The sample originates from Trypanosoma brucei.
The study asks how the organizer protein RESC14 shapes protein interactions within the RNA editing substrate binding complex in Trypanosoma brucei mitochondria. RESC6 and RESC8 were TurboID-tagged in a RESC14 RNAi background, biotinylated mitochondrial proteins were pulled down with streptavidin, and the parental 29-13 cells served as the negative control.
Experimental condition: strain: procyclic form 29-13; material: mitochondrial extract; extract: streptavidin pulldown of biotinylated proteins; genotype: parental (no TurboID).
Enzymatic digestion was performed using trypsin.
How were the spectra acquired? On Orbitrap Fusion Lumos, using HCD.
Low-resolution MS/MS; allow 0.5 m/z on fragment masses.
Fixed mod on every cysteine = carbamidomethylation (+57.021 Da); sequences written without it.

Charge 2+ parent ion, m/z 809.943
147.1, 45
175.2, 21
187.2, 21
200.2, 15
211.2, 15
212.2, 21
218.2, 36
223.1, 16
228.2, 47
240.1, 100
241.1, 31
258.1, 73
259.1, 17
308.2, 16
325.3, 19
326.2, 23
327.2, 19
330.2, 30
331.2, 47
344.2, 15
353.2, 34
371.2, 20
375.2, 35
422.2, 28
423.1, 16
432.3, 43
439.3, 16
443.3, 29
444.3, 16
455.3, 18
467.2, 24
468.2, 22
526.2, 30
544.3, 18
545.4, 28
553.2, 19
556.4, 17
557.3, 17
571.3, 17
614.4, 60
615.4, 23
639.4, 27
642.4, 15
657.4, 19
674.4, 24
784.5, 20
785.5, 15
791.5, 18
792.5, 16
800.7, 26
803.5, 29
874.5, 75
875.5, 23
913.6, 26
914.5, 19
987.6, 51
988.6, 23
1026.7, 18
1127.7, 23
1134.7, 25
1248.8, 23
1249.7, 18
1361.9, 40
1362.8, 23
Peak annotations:
147.1  y1 +K
218.2  y2 +A
331.2  y3 +I
432.3  y4 +T
545.4  y5 +L
674.4  y6 +E
803.5  y7 +E
874.5  y8 +A
987.6  y9 +L
1134.7  y10 +F
1248.8  y11 +N
1361.9  y12 +L
258.1  b2 +EQ
371.2  b3 +L
200.2  y2-H2O
657.4  y6-NH3
240.1  b2-H2O
353.2  b3-H2O
467.2  b4-H2O
614.4  b5-H2O
615.4  b5-H2O M+1
875.5  y8 M+1
988.6  y9 M+1
1249.7  y11 M+1
1362.8  y12 M+1
Likeliest peptide: EQLNFLAEELTIAK, probability 99%
PTMs: none
Elemental formula: C73H119N17O24
Theoretical neutral mass: 1617.8614 Da
Cleavages seen: 12 of 13
Observed mass: 1617.871 Da
Stretches of unproven order: E1-Q2